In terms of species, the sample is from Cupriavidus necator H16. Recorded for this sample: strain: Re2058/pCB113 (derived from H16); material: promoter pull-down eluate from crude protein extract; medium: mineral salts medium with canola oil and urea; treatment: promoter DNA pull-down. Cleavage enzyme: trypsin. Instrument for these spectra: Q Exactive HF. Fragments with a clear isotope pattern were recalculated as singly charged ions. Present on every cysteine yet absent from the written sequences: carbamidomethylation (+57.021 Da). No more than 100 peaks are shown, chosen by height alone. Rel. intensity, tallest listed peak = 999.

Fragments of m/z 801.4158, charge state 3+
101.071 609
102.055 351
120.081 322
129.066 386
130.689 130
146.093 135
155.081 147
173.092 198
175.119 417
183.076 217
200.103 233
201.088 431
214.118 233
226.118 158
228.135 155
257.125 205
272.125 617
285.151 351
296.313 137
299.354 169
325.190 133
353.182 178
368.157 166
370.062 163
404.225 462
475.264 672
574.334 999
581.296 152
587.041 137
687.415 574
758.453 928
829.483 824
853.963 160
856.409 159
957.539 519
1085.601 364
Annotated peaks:
y1	175.119
y3	404.225
y4	475.264
y5	574.334
y6	687.415
y7	758.453
y8	829.483
y9	957.539
y11	1085.601
b2	201.088
b3	272.125
b2-H2O	183.076
b4-H2O	353.182
b6-NH3	581.296
a1	102.055
a2	173.092
internal GA	129.066
internal AQ	200.103
internal VN	214.118
internal NL	228.135
internal QGA	257.125
imm Q	101.071
imm F	120.081
Leading candidate: EAAVNLFDLSEQGAQAAIVATQR (very strong, 99%)
Modified residues: none | Chemical formula: C103H168N30O36 | Precursor error: +0.8 ppm | Intensity explained: 82% | Cleavages seen: 11 of 22 | From protein: Diadenosine tetraphosphate (Ap4A) hydrolase (H16_A0281, Q0KEY9) | Residues: 50-72